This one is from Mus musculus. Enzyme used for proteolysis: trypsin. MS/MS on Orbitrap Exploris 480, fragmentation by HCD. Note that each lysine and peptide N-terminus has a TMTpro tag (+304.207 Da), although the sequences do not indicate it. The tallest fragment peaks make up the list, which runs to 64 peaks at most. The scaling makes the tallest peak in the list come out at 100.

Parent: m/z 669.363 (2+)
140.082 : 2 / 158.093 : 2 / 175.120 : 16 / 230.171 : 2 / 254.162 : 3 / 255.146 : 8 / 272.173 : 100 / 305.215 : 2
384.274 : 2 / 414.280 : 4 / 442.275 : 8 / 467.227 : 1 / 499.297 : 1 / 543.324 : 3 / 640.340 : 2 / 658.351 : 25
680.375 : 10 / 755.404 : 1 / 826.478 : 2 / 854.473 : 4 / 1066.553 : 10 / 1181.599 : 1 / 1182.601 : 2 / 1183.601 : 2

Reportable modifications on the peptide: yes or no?
No modifications to list.

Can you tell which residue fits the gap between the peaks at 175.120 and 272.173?
With a residue mass of 97.053, proline (P) matches the gap of 97.053.

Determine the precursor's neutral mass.
Result 1336.711 Da; calc: (m/z − 1.00728) × 2.

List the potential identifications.
#1 HTDPVPDPR | 99%

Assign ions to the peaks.
* 158.093 = y1-NH3
* 175.120 = y1
* 254.162 = y2-H2O
* 255.146 = y2-NH3
* 272.173 = y2
* 305.215 = intact tag
* 414.280 = a1
* 442.275 = b1
* 467.227 = y4-NH3
* 543.324 = b2
* 640.340 = b3-H2O
* 658.351 = b3
* 680.375 = y6
* 755.404 = b4
* 826.478 = a5
* 854.473 = b5
* 1066.553 = b7